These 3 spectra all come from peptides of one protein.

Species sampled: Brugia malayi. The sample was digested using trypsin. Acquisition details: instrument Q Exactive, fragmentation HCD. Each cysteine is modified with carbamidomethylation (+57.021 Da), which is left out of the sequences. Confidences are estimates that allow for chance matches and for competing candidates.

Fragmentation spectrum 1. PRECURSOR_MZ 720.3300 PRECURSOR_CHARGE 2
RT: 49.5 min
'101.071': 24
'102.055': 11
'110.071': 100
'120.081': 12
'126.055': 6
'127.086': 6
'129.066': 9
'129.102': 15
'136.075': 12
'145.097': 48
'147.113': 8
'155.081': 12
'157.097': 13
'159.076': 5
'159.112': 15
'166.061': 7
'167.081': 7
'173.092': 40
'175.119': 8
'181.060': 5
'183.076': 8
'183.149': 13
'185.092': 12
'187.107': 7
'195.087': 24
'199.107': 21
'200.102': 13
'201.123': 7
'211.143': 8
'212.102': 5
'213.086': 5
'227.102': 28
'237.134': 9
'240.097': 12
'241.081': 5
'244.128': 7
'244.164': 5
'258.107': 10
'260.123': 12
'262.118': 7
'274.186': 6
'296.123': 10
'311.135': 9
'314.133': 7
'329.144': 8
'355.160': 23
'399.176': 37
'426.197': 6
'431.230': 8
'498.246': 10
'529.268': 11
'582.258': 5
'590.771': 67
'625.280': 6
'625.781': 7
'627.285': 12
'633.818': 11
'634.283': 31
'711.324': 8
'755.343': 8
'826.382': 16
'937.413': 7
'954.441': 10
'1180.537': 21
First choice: TASPEQAQEVHGW
Certainty: 0.99
Explained peaks:
262.118: y2
399.176: y3
498.246: y4
627.285: y5
755.343: y6
826.382: y7
954.441: y8
1180.537: y10
590.771: y10(2+)
634.283: y11(2+)
173.092: b2
260.123: b3
937.413: y8-17
582.258: y10-17(2+)
625.280: y11-18(2+)
155.081: b2-18
145.097: a2
711.324: p-18(2+)
157.097: int SP-28
159.076: int AS
167.081: int SP-18
185.092: int SP
195.087: int HG
199.107: int PE-28
200.102: int QA
227.102: int PE
237.134: int VH
240.097: int EQ-18
258.107: int EQ
296.123: int SPE-18
311.135: int EQA-18
314.133: int SPE
329.144: int EQA
355.160: int PEQ
426.197: int PEQA
101.071: Imm-Q
102.055: Imm-E
110.071: Imm-H
625.781: y11-18(2+) iso1

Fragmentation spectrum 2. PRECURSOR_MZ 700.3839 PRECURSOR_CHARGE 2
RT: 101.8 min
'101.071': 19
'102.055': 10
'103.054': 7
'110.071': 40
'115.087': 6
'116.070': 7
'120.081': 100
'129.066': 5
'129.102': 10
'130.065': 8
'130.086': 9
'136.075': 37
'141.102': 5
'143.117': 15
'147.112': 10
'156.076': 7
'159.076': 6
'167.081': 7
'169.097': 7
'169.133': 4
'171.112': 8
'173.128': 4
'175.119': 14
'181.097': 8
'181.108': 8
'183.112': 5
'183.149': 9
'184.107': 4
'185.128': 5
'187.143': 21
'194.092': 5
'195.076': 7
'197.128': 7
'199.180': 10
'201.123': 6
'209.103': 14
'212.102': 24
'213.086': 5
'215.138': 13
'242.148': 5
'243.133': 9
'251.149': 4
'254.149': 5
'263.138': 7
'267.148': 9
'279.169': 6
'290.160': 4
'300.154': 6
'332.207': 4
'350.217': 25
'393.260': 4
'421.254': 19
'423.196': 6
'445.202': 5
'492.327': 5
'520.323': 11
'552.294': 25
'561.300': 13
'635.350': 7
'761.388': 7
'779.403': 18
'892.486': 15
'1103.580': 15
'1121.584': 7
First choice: VLHAVDSGLQTIF
Certainty: 0.99
Explained peaks:
279.169: y2
350.217: b3
421.254: b4
520.323: b5
635.350: b6
779.403: b8
892.486: b9
1121.584: b11
561.300: b11(2+)
332.207: b3-18
761.388: b8-18
1103.580: b11-18
552.294: b11-18(2+)
393.260: a4
492.327: a5
143.117: int AV-28
171.112: int AV
181.108: int HA-28
187.143: int TI-28
197.128: int TI-18
209.103: int HA
215.138: int TI
242.148: int LQ
251.149: int LH
423.196: int HAVD
101.071: Imm-Q
110.071: Imm-H
120.081: Imm-F

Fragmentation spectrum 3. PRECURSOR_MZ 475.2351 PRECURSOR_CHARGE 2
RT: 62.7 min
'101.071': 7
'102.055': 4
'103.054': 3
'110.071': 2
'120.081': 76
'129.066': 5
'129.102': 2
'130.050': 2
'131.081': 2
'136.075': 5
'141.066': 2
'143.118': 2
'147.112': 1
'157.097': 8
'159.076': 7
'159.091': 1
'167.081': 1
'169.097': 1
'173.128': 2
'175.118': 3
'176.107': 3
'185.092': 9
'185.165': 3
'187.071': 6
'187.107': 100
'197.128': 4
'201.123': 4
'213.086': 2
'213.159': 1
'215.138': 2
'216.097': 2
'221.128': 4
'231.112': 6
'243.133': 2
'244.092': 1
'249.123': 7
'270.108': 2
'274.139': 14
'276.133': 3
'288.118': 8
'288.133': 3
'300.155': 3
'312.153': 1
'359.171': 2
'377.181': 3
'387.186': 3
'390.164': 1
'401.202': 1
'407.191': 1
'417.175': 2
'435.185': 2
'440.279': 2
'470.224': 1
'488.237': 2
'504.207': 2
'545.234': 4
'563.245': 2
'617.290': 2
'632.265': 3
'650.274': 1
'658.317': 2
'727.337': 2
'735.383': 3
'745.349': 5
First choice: GAFTGEISPA
Certainty: 0.99
Explained peaks:
187.107: y2
274.139: y3
129.066: b2
276.133: b3
377.181: b4
563.245: b6
169.097: y2-18
359.171: b4-18
545.234: b6-18
658.317: b7-18
745.349: b8-18
101.071: a2
131.081: int TG-28
141.066: int TG-18
157.097: int SP-28
159.076: int TG
167.081: int SP-18
173.128: int IS-28
185.092: int SP
187.071: int GE
201.123: int IS
215.138: int EI-28
221.128: int FT-28
231.112: int FT-18
243.133: int EI
249.123: int FT
270.108: int TGE-18
288.118: int TGE
300.155: int GEI
387.186: int GEIS
401.202: int TGEI
435.185: int FTGE
102.055: Imm-E
120.081: Imm-F

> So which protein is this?
Triosephosphate isomerase (bma-tpi-1, A0A0J9YA50).

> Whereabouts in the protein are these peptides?
GAFTGEISPA (71-80), VLHAVDSGLQTIF (112-124), TASPEQAQEVHGW (174-186).

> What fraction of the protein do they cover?
Coverage = 36/247 residues = 15%.